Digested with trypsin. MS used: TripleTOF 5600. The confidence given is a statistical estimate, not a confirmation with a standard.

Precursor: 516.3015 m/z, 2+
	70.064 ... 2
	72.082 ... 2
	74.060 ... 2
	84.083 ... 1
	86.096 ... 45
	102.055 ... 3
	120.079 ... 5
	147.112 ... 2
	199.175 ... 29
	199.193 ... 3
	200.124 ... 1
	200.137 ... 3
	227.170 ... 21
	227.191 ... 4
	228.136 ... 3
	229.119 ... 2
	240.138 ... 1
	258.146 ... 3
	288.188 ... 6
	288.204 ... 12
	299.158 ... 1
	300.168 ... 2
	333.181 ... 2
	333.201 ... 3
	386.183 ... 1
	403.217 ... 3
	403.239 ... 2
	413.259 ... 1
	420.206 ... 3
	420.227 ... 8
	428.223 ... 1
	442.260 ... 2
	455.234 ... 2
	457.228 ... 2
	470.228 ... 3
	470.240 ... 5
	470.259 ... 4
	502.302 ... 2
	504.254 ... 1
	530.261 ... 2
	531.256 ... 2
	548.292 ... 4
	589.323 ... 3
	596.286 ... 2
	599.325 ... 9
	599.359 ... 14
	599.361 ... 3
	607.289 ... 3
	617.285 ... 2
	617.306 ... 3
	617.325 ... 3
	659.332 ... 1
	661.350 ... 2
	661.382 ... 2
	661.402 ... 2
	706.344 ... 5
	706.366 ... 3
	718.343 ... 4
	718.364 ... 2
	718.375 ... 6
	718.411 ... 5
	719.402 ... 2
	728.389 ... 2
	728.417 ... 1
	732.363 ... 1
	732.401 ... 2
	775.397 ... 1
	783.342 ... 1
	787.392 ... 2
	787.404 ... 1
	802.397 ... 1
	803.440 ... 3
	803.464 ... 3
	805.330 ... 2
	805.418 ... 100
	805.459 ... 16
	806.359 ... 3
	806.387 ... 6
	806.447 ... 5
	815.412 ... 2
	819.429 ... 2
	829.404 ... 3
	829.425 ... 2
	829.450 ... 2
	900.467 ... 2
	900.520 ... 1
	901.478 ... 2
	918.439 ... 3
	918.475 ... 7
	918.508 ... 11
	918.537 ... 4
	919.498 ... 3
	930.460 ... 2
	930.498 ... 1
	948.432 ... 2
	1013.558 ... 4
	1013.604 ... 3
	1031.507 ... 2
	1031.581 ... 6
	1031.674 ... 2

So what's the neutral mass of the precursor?
A neutral mass of 1030.588 Da follows from (m/z − 1.00728) × 2.

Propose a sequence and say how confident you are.
#1 ILSGLQSWK, probability 99%

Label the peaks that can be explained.
y7 (805.418), imm. L/I (86.096), a2 (199.175), b2 (227.170), y8 (918.508), y3 (420.227), prec (1031.581), y6 (718.375), y4 (548.292), y8 isotope (919.498), y2 (333.201), internal LSG (258.146), y7^2 (403.217), y4-17 (531.256), y8-17 (901.478), y8-18 (900.467), y1 (147.112), y5 (661.382), y4-18 (530.261), y7-18 (787.404), internal LSG-18 (240.138), imm. K-17 (84.083)